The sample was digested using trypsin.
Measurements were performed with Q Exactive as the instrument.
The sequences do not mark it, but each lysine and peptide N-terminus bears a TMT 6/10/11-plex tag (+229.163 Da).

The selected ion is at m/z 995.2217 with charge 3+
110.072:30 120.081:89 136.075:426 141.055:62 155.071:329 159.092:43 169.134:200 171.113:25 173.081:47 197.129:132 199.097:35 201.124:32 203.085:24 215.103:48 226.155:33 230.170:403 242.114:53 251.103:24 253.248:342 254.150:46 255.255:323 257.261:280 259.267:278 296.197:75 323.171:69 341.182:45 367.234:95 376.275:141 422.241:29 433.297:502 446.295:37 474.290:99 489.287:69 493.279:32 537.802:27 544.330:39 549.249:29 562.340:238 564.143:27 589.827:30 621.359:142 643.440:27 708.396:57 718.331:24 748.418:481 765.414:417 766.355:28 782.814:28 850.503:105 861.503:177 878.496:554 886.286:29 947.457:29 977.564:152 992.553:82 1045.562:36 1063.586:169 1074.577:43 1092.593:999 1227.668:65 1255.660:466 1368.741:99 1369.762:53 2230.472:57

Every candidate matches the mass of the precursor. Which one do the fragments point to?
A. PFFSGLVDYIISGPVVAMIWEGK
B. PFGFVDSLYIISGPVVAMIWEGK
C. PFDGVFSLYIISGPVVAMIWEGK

Option A.

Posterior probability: 99%
Assigned peaks: 120.081 -> immonium F, 136.075 -> immonium Y, 159.092 -> immonium W, 169.134 -> PV-CO internal, 171.113 -> GL internal, 197.129 -> PV internal, 201.124 -> IS internal, 203.085 -> AM internal, 215.103 -> VD internal, 230.170 -> cleaved tag, 242.114 -> SGP internal, 254.150 -> GPV internal, 296.197 -> PVV internal, 341.182 -> SGPV internal, 367.234 -> PVVA internal, 376.275 -> y1, 433.297 -> y2, 446.295 -> a2, 474.290 -> b2, 544.330 -> y3-H2O, 562.340 -> y3, 621.359 -> b3, 708.396 -> b4, 748.418 -> y4, 765.414 -> b5, 850.503 -> a6, 861.503 -> y5, 878.496 -> b6, 977.564 -> b7, 992.553 -> y6, 1045.562 -> y7-H2O, 1063.586 -> y7, 1074.577 -> b8-H2O, 1092.593 -> b8, 1227.668 -> a9, 1255.660 -> b9, 1368.741 -> b10